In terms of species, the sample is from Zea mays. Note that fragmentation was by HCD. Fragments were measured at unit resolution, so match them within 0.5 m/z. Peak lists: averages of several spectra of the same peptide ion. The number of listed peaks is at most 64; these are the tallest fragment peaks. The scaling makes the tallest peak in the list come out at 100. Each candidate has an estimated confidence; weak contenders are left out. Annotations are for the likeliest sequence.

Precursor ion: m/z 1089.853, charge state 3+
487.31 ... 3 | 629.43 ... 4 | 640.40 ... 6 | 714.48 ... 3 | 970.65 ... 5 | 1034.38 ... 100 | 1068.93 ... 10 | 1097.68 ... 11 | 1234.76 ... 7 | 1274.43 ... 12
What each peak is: 1097.68 -> y9, 1234.76 -> y10, 1034.38 -> y18^2, 714.48 -> b7, 640.40 -> b6-NH3, 629.43 -> a6
Top hit: SLNDNLGDM(ox)PQPGNIYNSSHQQQQVTLPR [0.60]